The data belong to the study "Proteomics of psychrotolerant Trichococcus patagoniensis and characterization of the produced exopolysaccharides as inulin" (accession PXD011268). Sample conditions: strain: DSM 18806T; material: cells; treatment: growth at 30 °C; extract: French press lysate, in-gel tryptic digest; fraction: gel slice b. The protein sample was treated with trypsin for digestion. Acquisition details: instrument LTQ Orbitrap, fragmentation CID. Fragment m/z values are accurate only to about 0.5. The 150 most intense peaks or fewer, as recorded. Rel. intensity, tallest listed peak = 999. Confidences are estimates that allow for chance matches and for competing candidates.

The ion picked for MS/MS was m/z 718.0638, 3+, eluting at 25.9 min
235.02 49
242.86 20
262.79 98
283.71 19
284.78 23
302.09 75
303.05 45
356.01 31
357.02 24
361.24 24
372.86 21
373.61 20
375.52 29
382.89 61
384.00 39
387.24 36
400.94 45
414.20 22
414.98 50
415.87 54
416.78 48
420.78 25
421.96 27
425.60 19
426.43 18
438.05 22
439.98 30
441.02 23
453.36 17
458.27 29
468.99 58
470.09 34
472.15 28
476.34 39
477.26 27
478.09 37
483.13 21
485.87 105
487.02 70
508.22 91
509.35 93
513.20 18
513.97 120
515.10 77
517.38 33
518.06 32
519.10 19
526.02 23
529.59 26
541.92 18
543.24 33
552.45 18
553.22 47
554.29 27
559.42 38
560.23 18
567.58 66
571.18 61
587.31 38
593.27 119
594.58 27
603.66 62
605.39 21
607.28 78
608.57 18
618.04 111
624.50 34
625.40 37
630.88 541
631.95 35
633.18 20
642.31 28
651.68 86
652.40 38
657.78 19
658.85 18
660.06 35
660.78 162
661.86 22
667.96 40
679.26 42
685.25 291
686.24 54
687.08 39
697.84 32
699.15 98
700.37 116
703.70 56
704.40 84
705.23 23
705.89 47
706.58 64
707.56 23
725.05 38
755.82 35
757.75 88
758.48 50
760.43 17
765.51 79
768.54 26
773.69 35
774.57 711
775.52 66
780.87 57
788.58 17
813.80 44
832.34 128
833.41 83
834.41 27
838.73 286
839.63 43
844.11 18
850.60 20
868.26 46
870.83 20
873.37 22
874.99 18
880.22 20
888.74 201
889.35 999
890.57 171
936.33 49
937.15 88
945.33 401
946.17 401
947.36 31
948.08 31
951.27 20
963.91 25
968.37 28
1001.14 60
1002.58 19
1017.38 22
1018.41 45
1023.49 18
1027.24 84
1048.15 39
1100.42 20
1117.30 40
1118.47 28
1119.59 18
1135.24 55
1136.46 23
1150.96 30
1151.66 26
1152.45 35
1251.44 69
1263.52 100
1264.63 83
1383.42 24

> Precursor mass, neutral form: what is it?
2151.170 Da, found by subtracting 1.00728 from the m/z and multiplying the difference by 3.

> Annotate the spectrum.
- 361.24: y3
- 508.22: y4
- 607.28: y5
- 832.34: y7
- 889.35: y8
- 1017.38: y9
- 509.35: y9++
- 774.57: y14++
- 838.73: y15++
- 888.74: y16++
- 593.27: y16+++
- 945.33: y17++
- 1027.24: y18++
- 685.25: y18+++
- 262.79: b2
- 605.39: b5
- 704.40: b6
- 1263.52: b11
- 946.17: b17++
- 700.37: b13-H2O++
- 235.02: a2
- 630.88: y17+++ or b17+++
- 660.78: b12++ or y12++
- 937.15: b17-H2O++ or y17-NH3++
- 705.23: b6 isotope
- 1264.63: b11 isotope

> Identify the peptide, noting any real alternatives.
VYITKVENTSKGPQVFVSR
Match confidence: confident

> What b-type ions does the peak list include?
b2, b5, b6, b11 and b17.

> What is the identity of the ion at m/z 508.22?
m/z 508.22 is due to y4, that is, the last 4 residues (FVSR), charge 1+.

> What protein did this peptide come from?
Transcription termination/antitermination protein NusA (nusA, A0A2T5IK92), residues 180 to 198.

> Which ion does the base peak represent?
The ion y8 gives the peak at m/z 889.35; it corresponds to the last 8 residues (GPQVFVSR), charge 1+.